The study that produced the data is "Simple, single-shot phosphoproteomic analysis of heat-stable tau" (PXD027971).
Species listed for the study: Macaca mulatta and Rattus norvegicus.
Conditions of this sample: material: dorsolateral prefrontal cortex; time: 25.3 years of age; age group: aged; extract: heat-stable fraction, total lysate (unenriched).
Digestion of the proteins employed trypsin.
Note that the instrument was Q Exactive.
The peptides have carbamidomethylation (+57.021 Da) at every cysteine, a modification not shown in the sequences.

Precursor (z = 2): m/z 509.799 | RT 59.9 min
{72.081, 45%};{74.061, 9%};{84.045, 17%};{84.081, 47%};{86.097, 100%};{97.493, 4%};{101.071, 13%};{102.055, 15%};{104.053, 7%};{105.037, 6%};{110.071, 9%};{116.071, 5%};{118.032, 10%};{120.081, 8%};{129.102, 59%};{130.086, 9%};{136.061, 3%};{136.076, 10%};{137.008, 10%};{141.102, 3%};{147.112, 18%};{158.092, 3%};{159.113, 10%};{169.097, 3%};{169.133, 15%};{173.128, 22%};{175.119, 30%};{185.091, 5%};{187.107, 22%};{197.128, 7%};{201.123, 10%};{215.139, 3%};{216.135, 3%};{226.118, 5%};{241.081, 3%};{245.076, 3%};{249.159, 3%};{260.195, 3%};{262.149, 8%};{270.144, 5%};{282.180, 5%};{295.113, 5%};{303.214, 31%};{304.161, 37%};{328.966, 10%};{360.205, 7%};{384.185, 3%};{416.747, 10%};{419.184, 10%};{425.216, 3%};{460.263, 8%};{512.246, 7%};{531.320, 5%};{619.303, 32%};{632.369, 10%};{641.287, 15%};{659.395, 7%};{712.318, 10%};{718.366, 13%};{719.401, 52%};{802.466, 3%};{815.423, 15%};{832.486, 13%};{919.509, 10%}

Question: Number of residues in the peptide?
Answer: It contains 9 residues.

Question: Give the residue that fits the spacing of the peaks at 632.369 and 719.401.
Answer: The gap comes to 87.032. The residue that fits is serine (S), residue mass 87.032.

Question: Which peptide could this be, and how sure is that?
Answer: VSISTLN[Deamidated]KR - 98%

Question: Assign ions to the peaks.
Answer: Imm-V (72.081); Imm-T (74.061); Imm-K-17 (84.081); Imm-L/I (86.097); y1-17 (158.092); a2 (159.113); b2-18 (169.097); int SI-28 (173.128); y1 (175.119); b2 (187.107); int TL-18 (197.128); int SI (201.123); int TL (215.139); b3-18 (282.180); y2 (303.214); y6^2 (360.205); y7^2 (416.747); y8^2 (460.263); y4 (531.320); y5 (632.369); y6 (719.401); y7 (832.486)

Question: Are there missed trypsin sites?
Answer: 1 skipped, after K8.

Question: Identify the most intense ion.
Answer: The m/z 86.097 peak is Imm-L/I, meaning the immonium ion of leucine or isoleucine.

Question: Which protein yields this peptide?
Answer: Neuronal growth regulator 1 (Negr1, Q9Z0J8, Rattus norvegicus), residues 85 to 93; it is shared, with other genes numbering 2.

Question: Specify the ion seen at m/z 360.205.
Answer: The peak at m/z 360.205 is y6^2: the last 6 residues (STLNKR), charge 2+.